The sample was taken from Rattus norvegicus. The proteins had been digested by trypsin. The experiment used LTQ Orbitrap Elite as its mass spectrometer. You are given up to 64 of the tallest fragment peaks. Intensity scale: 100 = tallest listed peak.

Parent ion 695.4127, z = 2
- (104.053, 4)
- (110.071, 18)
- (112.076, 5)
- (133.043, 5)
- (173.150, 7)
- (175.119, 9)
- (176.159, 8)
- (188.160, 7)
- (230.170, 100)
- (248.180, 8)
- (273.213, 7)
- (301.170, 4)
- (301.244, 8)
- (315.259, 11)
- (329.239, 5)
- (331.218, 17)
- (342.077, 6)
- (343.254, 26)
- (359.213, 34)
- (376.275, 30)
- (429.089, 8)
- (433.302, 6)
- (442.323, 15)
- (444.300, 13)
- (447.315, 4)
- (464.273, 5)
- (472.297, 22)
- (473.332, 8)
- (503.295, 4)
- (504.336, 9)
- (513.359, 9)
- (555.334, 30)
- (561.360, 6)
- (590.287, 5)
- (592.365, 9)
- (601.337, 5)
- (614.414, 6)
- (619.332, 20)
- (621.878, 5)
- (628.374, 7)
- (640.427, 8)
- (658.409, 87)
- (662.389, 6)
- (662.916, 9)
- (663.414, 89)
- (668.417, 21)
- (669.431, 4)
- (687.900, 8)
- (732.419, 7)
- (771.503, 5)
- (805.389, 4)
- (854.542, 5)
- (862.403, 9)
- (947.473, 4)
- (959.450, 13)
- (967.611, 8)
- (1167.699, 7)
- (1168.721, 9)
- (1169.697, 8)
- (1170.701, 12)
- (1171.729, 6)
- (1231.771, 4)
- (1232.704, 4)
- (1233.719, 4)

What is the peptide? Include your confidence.
[TMT6plex]-ELM[Oxidation]IPGGAK[TMT6plex]
Est. probability: 0.99
Other contenders: none in contention

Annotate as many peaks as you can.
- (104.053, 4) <M immonium>
- (110.071, 18) <none>
- (112.076, 5) <none>
- (133.043, 5) <none>
- (173.150, 7) <none>
- (175.119, 9) <none>
- (176.159, 8) <none>
- (188.160, 7) <none>
- (230.170, 100) <cleaved tag>
- (248.180, 8) <none>
- (273.213, 7) <none>
- (301.170, 4) <none>
- (301.244, 8) <none>
- (315.259, 11) <none>
- (329.239, 5) <none>
- (331.218, 17) <a1+>
- (342.077, 6) <none>
- (343.254, 26) <none>
- (359.213, 34) <b1+>
- (376.275, 30) <y1+>
- (429.089, 8) <none>
- (433.302, 6) <none>
- (442.323, 15) <none>
- (444.300, 13) <a2+>
- (447.315, 4) <y2+>
- (464.273, 5) <none>
- (472.297, 22) <b2+>
- (473.332, 8) <none>
- (503.295, 4) <none>
- (504.336, 9) <y3+>
- (513.359, 9) <none>
- (555.334, 30) <b3-CH4SO+>
- (561.360, 6) <y4+>
- (590.287, 5) <none>
- (592.365, 9) <none>
- (601.337, 5) <none>
- (614.414, 6) <none>
- (619.332, 20) <b3+>
- (621.878, 5) <none>
- (628.374, 7) <none>
- (640.427, 8) <none>
- (658.409, 87) <y5+>
- (662.389, 6) <none>
- (662.916, 9) <none>
- (663.414, 89) <p-CH4SO++>
- (668.417, 21) <b4-CH4SO+>
- (669.431, 4) <none>
- (687.900, 8) <none>
- (732.419, 7) <b4+>
- (771.503, 5) <y6+>
- (805.389, 4) <none>
- (854.542, 5) <none>
- (862.403, 9) <none>
- (947.473, 4) <none>
- (959.450, 13) <none>
- (967.611, 8) <y8-CH4SO+>
- (1167.699, 7) <none>
- (1168.721, 9) <none>
- (1169.697, 8) <none>
- (1170.701, 12) <none>
- (1171.729, 6) <none>
- (1231.771, 4) <none>
- (1232.704, 4) <none>
- (1233.719, 4) <none>

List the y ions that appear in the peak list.
y1, y2, y3, y4, y5 and y6.

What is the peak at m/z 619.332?
The ion b3+ accounts for m/z 619.332: the first 3 residues (ELM), charge 1+.